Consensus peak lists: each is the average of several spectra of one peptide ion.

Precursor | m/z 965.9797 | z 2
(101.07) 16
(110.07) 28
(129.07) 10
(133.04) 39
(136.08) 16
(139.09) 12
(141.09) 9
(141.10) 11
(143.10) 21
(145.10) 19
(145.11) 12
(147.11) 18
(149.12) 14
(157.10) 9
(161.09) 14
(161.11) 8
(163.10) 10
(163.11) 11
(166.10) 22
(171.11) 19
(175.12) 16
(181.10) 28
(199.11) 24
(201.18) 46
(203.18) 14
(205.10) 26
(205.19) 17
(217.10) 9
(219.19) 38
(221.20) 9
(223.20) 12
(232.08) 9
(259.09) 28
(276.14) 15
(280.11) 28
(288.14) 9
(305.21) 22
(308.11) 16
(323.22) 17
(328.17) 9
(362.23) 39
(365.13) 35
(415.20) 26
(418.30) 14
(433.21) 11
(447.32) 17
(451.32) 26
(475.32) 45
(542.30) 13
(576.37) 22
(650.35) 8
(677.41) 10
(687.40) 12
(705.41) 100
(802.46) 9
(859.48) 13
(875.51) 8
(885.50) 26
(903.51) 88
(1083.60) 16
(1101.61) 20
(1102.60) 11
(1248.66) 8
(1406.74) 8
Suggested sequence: (itraq8)-GITEPTPTFSAC(cam)FGAA (99%)
Calculated mass: 1929.9449 Da
Matched intensity: 44%
Backbone bonds with an ion: 10 of 15
Source protein: Phosphoenolpyruvate carboxykinase (ATP) (pckA, P22259)
Protein positions: 397-412
Organism: Escherichia coli
Stretches of unproven order: P7-T8, S10-A11, C12-G14
Interpreted peaks:
- 133.04: C(cam) immonium
- 161.09: y2
- 276.14: int(FGA)
- 305.21: cleaved tag
- 362.23: b1
- 365.13: int(C(cam)FG)
- 433.21: int(PTFS)
- 447.32: a2
- 475.32: b2
- 576.37: b3
- 677.41: a4
- 687.40: b4-H2O
- 705.41: b4
- 802.46: b5
- 875.51: a6
- 885.50: b6-H2O
- 903.51: b6
- 1083.60: b8-H2O
- 1101.61: b8
- 1102.60: b8 iso1
- 1248.66: b9
- 1406.74: b11

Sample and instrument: The sample was prepared from Escherichia coli. The spectra were recorded with HCD fragmentation.